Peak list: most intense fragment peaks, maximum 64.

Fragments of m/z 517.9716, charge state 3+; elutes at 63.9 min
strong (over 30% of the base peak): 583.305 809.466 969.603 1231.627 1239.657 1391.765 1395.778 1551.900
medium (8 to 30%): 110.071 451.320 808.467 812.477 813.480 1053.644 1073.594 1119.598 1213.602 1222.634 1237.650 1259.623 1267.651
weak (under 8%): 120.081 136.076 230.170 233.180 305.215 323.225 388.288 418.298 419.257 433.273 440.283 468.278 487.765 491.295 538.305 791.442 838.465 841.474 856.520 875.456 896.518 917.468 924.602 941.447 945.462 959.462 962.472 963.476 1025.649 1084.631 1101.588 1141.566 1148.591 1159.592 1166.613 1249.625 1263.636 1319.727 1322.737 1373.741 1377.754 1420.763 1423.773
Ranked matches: unidentified
Precursor neutral mass: 1550.893 Da

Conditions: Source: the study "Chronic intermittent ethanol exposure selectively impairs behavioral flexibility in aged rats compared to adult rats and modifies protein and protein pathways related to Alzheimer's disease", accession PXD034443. The sample was sourced from Rattus norvegicus. The sample: material: hippocampus; time: aged (70 weeks old at start); tmt mix: ethanol gavage and water gavage rats; fraction: 7. The peptides result from digestion with trypsin. These spectra were measured on Q Exactive HF.